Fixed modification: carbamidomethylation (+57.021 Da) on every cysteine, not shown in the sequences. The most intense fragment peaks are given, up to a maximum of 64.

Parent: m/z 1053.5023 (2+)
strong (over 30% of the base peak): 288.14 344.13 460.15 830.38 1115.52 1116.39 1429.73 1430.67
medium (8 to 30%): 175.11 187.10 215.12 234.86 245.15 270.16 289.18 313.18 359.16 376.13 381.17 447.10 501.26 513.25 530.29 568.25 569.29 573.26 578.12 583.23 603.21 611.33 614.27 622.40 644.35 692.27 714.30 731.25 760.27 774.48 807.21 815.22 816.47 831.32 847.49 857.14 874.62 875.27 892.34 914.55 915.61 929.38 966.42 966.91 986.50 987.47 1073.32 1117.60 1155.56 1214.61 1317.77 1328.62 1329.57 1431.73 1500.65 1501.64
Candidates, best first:
1) VDEMMATNVEGVWAIGDIR - confident
Calculated monoisotopic mass: 2104.9922 Da; Bond coverage: 16 of 18; Organism: Trichodesmium erythraeum; Order taken from the database: V1-D2, G16-D17
Fragment ions:
y1: 175.11
a2: 187.10
b2: 215.12
y2-H2O: 270.16
y2: 288.14
b3: 344.13
a4: 447.10
y4: 460.15
y5: 573.26
a5: 578.12
y6: 644.35
b7-H2O: 760.27
y15++: 816.47
y7: 830.38
y7 isotope: 831.32
b8-NH3: 875.27
b8: 892.34
y8: 929.38
y9: 986.50
y10: 1115.52
y10 isotope: 1116.39
y11: 1214.61
y12: 1328.62
y13: 1429.73
y13 isotope: 1430.67
y14: 1500.65

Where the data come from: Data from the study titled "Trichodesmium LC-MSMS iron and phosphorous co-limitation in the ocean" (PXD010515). Biological source: Trichodesmium erythraeum IMS101. Experimental condition: strain: IMS101. Protein cleavage by trypsin. Acquisition was done on Orbitrap Fusion. The fragment scans are low resolution (about ±0.5 m/z).